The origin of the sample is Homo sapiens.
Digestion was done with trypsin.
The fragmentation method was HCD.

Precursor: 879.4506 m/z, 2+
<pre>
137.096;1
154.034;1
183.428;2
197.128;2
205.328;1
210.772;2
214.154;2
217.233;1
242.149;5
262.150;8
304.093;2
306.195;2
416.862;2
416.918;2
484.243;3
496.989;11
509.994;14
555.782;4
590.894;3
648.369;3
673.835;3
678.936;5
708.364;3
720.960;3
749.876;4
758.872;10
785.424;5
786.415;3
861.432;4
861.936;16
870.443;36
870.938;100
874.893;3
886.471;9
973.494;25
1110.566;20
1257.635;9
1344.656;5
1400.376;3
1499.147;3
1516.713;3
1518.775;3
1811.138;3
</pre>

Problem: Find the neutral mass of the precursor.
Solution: In daltons, 1756.887, from (m/z − 1.00728) × 2.

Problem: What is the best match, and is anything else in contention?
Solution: QLTASFHSTHSSLVSR, 0.99

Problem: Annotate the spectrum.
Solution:
214.154	a_2
242.149	b_2
262.150	y_2
484.243	b_5-NH3
555.782	y_10²⁺
648.369	y_6
708.364	y_13²⁺
749.876	y_14-H2O²⁺
758.872	y_14²⁺
785.424	y_7
870.443	precursor-H2O²⁺
870.938	precursor-NH3²⁺
886.471	y_8
973.494	y_9
1110.566	y_10
1257.635	y_11
1344.656	y_12

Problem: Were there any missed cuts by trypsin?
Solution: Count: 0.